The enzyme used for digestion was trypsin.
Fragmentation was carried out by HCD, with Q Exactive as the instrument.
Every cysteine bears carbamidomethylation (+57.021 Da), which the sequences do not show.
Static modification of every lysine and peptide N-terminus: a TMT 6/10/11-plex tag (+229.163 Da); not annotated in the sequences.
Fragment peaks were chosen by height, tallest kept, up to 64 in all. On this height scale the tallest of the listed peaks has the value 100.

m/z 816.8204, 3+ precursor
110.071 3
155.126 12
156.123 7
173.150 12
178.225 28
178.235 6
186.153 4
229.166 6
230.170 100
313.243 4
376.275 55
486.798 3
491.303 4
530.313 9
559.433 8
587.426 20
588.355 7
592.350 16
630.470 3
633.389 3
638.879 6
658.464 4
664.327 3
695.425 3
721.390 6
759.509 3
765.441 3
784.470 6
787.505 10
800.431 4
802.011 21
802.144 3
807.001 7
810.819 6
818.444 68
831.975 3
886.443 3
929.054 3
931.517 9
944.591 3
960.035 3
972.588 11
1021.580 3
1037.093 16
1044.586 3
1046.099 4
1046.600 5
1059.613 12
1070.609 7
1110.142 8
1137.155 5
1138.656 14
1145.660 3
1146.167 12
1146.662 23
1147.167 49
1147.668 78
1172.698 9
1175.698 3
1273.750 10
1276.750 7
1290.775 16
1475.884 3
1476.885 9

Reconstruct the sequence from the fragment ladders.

The 3+ precursor ion, m/z 816.8204, has neutral mass 2447.439 Da.

With water plus a proton (19.018) as the starting point, the y ladder from the C-terminus reads:
y1 376.275: +357.257 = K(+229.16)
y2 491.303: +115.028 = D
y3 592.350: +101.047 = T
y4 721.390: +129.040 = E
y5 818.444: +97.054 = P
y6 1175.698: +357.254 = K(+229.16)
y7 1276.750: +101.052 = T
MH+ exceeds the last y ion by 1171.70, corresponding to an unread stretch

The b-ion series, read from the N-terminus, with a start of 1.007 (one proton):
b1 587.426: +586.419 = K(+229.16) with the terminal +229.16
b2 658.464: +71.038 = A
b3 787.505: +129.041 = E
b5 972.588: +185.083 = a gap that could be A + N, or G + Q
b6 1059.613: +87.025 = S
b7 1172.698: +113.085 = L/I
b8 1273.750: +101.052 = T

Putting the steps together: KAE(185.083 Da)SLTKPETDK. This is not a full sequence. L stands for leucine or isoleucine, which have the same mass.

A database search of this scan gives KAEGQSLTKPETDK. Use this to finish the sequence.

- GQ: calculated 185.080, observed 185.083
The whole peptide comes to 2447.441 Da, against 2447.439 measured.

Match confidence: secure, 99%
Peaks accounted for:
230.170: tag ion
818.444: y(5)
376.275: y(1)
587.426: b(1)
592.350: y(3)
1037.093: b(13)++
1059.613: b(6)
972.588: b(5)
787.505: b(3)
1273.750: b(8)
530.313: b(6)++
1172.698: b(7)
931.517: y(13)++
559.433: a(1)
588.355: y(6)++
1276.750: y(7)
807.001: b(9)-H2O++
810.819: precursor-H2O+++
721.390: y(4)
638.879: y(7)++
491.303: y(2)
800.431: y(5)-H2O
658.464: b(2)
486.798: b(5)++
944.591: a(5)
1175.698: y(6)
929.054: b(11)++
630.470: a(2)
695.425: y(8)++
759.509: a(3)